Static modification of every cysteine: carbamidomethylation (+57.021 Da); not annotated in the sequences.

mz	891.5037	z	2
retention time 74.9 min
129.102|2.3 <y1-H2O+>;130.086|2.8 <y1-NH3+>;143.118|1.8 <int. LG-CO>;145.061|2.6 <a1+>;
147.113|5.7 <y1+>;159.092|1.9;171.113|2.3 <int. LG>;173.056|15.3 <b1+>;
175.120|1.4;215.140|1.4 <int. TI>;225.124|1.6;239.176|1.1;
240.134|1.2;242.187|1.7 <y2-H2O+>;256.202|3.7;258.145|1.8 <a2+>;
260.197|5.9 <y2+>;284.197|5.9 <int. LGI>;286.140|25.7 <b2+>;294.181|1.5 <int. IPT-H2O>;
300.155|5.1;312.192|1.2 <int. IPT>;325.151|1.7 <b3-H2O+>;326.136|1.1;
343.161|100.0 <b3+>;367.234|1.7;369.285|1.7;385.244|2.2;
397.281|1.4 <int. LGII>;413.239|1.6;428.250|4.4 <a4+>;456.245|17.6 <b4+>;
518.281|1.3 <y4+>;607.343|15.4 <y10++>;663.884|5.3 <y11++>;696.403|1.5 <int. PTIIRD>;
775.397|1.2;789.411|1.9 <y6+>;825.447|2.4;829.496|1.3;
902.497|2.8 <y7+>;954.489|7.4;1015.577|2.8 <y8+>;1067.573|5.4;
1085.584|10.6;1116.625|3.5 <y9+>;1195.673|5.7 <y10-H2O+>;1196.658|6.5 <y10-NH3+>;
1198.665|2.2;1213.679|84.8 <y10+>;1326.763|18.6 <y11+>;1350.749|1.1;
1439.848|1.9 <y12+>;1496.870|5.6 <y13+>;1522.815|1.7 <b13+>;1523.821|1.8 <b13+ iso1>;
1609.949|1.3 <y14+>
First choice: (carb)-ELGIIPTIIRDEELK
How sure: 0.99
Modified residues: carbamylation on the N-terminus
Chemical formula: C79H136N20O26
Calculated monoisotopic mass: 1780.9935 Da
Mass error: -0.3 ppm
Backbone bonds with an ion: 12 of 14
Protein: Probable aminopeptidase NPEPL1 (NPEPL1, Q8NDH3)
Residues whose order the peaks leave open: R10-D11

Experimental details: Taxon: Homo sapiens. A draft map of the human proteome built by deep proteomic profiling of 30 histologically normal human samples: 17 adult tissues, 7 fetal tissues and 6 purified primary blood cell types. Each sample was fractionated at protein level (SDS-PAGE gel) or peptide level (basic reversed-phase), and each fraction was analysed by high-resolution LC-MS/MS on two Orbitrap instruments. Sample details: clinical group: histologically normal; time: adult; material: monocytes; extract: basic reversed-phase peptide fractionation; method: basic reversed-phase fractionation, LTQ Orbitrap Elite; fraction: 24. Digestion protease: trypsin. How were the ions fragmented? By HCD.